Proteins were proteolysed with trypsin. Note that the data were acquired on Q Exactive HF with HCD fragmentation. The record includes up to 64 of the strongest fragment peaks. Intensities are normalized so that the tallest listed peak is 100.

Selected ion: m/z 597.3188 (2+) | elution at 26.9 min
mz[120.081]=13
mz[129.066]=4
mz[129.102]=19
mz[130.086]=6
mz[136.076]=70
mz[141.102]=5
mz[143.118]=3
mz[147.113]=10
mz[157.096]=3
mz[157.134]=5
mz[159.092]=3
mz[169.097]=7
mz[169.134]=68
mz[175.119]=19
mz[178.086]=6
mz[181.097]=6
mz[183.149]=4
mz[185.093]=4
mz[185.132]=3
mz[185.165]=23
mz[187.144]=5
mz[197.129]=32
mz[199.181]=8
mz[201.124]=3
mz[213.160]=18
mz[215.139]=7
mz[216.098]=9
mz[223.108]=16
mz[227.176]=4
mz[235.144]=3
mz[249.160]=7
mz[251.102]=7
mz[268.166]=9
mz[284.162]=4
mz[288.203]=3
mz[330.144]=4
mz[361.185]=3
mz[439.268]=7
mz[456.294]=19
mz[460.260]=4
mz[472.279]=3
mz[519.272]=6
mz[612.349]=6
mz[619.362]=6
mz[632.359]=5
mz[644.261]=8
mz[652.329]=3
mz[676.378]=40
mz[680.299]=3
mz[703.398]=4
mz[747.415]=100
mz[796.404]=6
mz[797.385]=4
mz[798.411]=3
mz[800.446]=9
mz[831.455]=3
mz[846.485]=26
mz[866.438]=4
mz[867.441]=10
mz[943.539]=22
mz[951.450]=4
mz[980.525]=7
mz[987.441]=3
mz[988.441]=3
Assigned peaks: y1 at 175.119; y2 at 288.203; y4 at 456.294; y5 at 619.362; y6 at 676.378; y7 at 747.415; y8 at 846.485; y9 at 943.539; b2 at 251.102; y4-NH3 at 439.268; b3-H2O at 330.144; a2 at 223.108; internal-AG at 129.066; internal-PA-CO at 141.102; internal-SP-CO at 157.096; internal-PA at 169.097; internal-PV-CO at 169.134; internal-SP at 185.093; internal-PV at 197.129; internal-PVA at 268.166; internal-SPV at 284.162; Imm-Y at 136.076
Best hit: YSPVAGYPALR
Confidence in the match: confident, 99%
Other possibilities: -
Molecular formula: C56H84N14O15; Theoretical neutral mass: 1192.6241 Da; Matched intensity: 64%; Cleavages seen: 8 of 10; Residues the ladder does not order: Y1-S2, P8-A9